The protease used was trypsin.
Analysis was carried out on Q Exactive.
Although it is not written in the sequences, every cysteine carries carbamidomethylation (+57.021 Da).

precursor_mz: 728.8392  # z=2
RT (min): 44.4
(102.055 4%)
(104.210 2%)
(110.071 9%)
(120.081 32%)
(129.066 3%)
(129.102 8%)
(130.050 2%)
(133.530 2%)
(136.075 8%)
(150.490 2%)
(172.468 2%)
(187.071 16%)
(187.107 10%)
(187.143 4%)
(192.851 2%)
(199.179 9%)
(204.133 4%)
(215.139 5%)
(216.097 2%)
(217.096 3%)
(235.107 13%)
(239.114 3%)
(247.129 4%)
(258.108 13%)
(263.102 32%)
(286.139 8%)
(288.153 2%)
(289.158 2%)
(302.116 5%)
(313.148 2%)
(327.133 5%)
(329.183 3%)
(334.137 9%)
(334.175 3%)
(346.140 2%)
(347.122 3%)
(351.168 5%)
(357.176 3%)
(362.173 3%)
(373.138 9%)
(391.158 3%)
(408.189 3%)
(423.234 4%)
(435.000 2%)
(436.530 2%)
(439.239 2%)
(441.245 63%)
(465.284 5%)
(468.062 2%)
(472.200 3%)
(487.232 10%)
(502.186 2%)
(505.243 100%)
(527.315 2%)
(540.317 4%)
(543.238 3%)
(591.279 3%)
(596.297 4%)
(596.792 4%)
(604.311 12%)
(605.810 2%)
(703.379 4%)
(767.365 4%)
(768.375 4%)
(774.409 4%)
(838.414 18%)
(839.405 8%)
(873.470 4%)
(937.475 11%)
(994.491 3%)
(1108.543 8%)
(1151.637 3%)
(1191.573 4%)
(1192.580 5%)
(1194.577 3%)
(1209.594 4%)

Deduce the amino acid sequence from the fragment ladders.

The neutral mass calculated from the precursor m/z 728.8392 and charge 2+ is 1455.664 Da.

For the y series, read from the C-terminus and start from water plus a proton (19.018):
y2 204.133: +185.115 = possibly G + K
y3 351.168: +147.035 = M(+15.99)
y4 408.189: +57.021 = G
y5 505.243: +97.054 = P
y6 604.311: +99.068 = V
y7 767.365: +163.054 = Y
y8 838.414: +71.049 = A
y9 937.475: +99.061 = V
y? 1194.577: +257.102 = possibly A + W, or C(+57.02) + P, or E + Q
Spacing between the final y ion and MH+: 262.09 = possibly D + F, or M + M

Reading from the N-terminal end, the b series starts at a proton (1.007):
b2 263.102: +262.095 = possibly D + F, or M + M
b3 334.137: +71.035 = A
b4 391.158: +57.021 = G

Across the two ladders, b 391.158 to the complement of y 937.475: 129.05 = E

These singly charged ions give only part of the sequence: [262.095 Da]AGEVAYVPGM[Oxidation][185.115 Da].

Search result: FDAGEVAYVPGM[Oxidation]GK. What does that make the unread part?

FD weighs 262.095, for the gap of 262.095.
GK weighs 185.116, for the gap of 185.115.
Whole peptide: calculated 1455.670 Da, measured 1455.664.

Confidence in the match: 0.99
Fragment annotation: 505.243 -> y5 | 441.245 -> y5-CH4SO | 120.081 -> imm. F | 263.102 -> b2 | 838.414 -> y8 | 187.071 -> internal-DA | 235.107 -> a2 | 258.108 -> internal-AGE | 604.311 -> y6 | 937.475 -> y9 | 187.107 -> y2-NH3 | 334.137 -> b3 | 129.102 -> y1-H2O | 286.139 -> internal-GEV | 136.075 -> imm. Y | 302.116 -> internal-PGM[Oxidation] | 351.168 -> y3 | 774.409 -> y8-CH4SO | 102.055 -> imm. E | 703.379 -> y7-CH4SO | 767.365 -> y7 | 204.133 -> y2 | 408.189 -> y4 | 357.176 -> internal-AGEV | 129.066 -> internal-AG | 391.158 -> b4 | 1194.577 -> y12 | 334.175 -> internal-VAY | 502.186 -> b5-H2O